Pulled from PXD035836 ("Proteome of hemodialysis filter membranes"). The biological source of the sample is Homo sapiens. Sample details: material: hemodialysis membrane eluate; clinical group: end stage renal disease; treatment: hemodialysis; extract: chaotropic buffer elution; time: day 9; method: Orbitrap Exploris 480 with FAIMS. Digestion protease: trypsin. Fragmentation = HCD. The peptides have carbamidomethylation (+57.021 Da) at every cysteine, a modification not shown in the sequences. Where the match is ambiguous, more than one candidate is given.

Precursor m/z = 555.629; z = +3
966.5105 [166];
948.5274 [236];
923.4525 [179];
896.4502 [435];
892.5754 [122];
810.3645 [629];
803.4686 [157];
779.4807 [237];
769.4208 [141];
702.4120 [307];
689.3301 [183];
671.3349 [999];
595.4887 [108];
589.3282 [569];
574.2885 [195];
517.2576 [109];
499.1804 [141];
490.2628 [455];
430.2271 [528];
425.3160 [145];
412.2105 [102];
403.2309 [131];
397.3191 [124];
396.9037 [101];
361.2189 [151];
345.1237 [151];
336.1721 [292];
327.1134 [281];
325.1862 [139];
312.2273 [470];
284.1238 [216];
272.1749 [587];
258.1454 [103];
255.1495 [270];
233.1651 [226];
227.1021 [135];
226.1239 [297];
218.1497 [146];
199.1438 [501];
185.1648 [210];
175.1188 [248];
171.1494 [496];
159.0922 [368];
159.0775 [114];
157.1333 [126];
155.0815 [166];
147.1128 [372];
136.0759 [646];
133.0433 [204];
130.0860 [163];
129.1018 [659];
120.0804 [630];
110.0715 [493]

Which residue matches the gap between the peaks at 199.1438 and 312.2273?
A residue mass of 113.0841, that of leucine or isoleucine (L/I), matches the observed gap of 113.0835.

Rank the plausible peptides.
VVLLPSCPGAPGSPGEK
Probability correct: 0.99
Other possibilities: nothing close

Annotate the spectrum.
129.1018: y1-H2O+
130.0860: y1-NH3+
133.0433: imm(C(cam))
147.1128: y1+
171.1494: a2+
199.1438: b2+
258.1454: y2-H2O+
284.1238: PGE internal
312.2273: b3+
327.1134: PSC-H2O internal
336.1721: y7++
345.1237: PSC internal
397.3191: a4+
425.3160: b4+
430.2271: y4+
517.2576: y5+
574.2885: y6+
671.3349: y7+
769.4208: b7+
896.4502: y10+